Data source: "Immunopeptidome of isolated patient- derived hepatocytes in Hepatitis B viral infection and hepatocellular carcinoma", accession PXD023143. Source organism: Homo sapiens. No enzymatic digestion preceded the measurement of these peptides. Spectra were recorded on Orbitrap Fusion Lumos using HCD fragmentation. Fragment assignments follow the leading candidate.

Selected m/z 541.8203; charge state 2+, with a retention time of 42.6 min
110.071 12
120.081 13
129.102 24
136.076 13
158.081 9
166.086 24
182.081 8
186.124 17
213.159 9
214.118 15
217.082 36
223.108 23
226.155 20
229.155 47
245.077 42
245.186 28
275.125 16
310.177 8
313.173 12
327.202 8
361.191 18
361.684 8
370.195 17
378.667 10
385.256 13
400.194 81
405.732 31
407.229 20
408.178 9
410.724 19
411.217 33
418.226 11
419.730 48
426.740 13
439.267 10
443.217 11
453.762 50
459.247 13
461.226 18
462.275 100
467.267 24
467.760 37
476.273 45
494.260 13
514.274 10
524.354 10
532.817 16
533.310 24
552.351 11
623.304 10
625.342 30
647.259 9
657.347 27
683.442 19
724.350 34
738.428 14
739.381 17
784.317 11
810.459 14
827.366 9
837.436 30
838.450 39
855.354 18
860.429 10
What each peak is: 245.186 is y2, 683.442 is y6, 400.194 is b3, 625.342 is b5, 313.173 is b5²⁺, 739.381 is b6, 370.195 is b6²⁺, 838.450 is b7, 419.730 is b7²⁺, 476.273 is b8²⁺, 361.191 is b6-H2O²⁺, 361.684 is b6-NH3²⁺, 410.724 is b7-H2O²⁺, 411.217 is b7-NH3²⁺, 467.267 is b8-H2O²⁺, 467.760 is b8-NH3²⁺, 810.459 is a7, 532.817 is precursor-H2O²⁺, 533.310 is precursor-NH3²⁺, 327.202 is internal NVL, 439.267 is internal PKNV, 552.351 is internal PKNVL
Candidates:
* QRDPKNVLI - confident
Modified residues: none
Formula: C47H83N15O14
Calculated monoisotopic mass: 1081.6244 Da
Share of listed intensity explained: 40%
From protein: GPI-anchor transamidase (PIGK, Q92643)
Organism: Homo sapiens
Measured neutral mass: 1081.626 Da
Order not fixed by the main ion series: Q1-D3, P4-K5